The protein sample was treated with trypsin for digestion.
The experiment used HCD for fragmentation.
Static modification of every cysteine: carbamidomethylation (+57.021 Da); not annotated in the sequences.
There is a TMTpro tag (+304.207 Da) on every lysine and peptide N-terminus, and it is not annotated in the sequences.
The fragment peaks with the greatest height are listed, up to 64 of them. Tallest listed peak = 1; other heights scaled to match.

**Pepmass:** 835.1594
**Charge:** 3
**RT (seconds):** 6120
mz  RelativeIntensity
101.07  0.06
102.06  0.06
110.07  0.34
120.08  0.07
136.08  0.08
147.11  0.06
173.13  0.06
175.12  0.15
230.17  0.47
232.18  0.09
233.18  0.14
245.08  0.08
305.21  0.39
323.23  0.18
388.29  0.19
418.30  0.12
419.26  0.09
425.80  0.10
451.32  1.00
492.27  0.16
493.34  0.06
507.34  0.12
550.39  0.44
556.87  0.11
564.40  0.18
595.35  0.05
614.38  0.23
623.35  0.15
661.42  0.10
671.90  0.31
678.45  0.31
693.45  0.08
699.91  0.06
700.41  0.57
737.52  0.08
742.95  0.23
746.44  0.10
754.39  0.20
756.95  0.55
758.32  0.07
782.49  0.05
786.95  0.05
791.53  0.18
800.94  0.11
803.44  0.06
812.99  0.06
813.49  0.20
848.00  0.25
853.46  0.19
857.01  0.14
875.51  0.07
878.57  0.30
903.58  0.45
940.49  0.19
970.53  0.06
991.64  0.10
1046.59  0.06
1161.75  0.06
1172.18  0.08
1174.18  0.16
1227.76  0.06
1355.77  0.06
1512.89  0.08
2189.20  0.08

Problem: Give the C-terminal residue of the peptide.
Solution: Lysine, written K.

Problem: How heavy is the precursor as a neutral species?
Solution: Neutral mass = 3 × (m/z − 1.00728) = 2502.456 Da.

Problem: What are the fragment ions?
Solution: y1 451.32, y2 564.40, y3 693.45, y5 903.58, y8++ 782.49, b1 419.26, b3 623.35, b4 754.39, b5 853.46, b6 940.49, b9++ 800.94, b12++ 970.53, a3 595.35, Imm-E 102.06, Imm-F 120.08, cleaved tag 305.21

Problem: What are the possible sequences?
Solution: NGFMVSPMKPLEIK, probability 0.99

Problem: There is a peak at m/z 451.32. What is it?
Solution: The peak at m/z 451.32 belongs to y1, i.e. the last residue (K), charge 1+.

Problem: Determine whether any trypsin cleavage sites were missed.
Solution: No missed cleavages.